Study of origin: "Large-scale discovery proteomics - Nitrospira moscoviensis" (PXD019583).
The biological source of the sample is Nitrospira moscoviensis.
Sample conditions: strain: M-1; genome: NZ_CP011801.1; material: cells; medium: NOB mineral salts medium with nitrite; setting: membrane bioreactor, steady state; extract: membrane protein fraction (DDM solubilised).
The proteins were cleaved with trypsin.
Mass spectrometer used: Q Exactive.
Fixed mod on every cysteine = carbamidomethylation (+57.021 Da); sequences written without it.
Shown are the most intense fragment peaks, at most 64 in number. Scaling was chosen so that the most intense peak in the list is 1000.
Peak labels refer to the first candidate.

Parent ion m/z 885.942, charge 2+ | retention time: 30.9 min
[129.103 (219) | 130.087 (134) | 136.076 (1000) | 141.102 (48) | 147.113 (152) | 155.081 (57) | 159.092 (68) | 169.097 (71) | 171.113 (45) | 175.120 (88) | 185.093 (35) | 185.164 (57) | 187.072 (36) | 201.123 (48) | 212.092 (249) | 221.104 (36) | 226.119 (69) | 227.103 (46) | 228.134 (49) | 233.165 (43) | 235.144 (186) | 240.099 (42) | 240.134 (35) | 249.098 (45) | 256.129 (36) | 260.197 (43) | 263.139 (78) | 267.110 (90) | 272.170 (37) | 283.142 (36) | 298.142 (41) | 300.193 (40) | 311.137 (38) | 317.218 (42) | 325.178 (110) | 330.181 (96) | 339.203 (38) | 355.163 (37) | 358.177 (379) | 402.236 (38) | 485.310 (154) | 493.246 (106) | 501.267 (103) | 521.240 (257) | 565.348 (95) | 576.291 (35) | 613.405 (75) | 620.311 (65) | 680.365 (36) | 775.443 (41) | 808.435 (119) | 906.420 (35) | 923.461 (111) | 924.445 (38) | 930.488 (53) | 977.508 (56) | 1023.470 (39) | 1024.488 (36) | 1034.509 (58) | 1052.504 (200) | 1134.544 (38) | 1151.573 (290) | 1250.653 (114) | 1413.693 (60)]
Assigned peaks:
y1-18	129.103
y1-17	130.087
imm Y	136.076
y1	147.113
internal VY-28	235.144
internal VY	263.139
a3	330.181
b3	358.177
a4	493.246
b4	521.240
y4	565.348
y9(2+)	576.291
b5	620.311
y6	808.435
y7	923.461
y8	1052.504
y9-17	1134.544
y9	1151.573
y10	1250.653
y11	1413.693
Peptide call: (pyro)-QFVYVVEDQDRYVK
Assignment confidence: very strong
PTMs: cyclisation to pyroglutamate on the N-terminus
Formula: C82H119N19O25
Theoretical neutral mass: 1769.8625 Da
Share of listed intensity explained: 60%
Source protein: Putative Acriflavine resistance protein A (NITMOv2_2411, A0A0K2GCZ0)
Location: 338-351
Precursor neutral mass: 1769.869 Da
Order taken from the database: Q1-V3, Q9-D10, R11-V13